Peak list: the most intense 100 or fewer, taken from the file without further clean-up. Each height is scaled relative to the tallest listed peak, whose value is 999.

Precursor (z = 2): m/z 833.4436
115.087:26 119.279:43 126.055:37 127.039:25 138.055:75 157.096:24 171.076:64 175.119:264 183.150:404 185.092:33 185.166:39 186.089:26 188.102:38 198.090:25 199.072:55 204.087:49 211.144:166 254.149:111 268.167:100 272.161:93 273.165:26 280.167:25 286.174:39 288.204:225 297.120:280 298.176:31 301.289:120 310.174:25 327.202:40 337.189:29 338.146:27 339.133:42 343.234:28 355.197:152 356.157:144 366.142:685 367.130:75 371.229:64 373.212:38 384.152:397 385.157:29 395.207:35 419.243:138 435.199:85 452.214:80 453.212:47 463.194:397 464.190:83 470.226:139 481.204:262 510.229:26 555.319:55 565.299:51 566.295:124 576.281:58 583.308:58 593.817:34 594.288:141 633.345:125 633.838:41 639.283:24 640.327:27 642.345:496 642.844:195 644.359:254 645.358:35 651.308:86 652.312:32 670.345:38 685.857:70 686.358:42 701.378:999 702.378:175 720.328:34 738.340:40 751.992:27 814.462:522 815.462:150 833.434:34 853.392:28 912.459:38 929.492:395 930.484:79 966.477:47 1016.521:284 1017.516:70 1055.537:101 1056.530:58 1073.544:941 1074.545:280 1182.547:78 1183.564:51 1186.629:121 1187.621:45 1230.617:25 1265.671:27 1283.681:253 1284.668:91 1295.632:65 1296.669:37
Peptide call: ASLVITDLTLEDYGR
Reliability: possible, 50%
Not ruled out: other, possible, 50%
Explained peaks: 175.119 y1, 395.207 y3, 510.229 y4, 639.283 y5, 853.392 y7, 966.477 y8, 1182.547 y10, 1295.632 y11, 272.161 b3, 371.229 b4, 254.149 b3-H2O, 343.234 a4, 833.434 precursor++, 273.165 b3 M+1

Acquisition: The sample under study is from Homo sapiens. Recorded for this sample: material: articular cartilage; clinical group: normal (Collins grade 0-1); treatment: no treatment; time: 21 days culture; medium: low-glucose phenol red-free DMEM. The peptides come from proteins digested with trypsin. Fragment spectra were generated by HCD and measured on Q Exactive HF-X.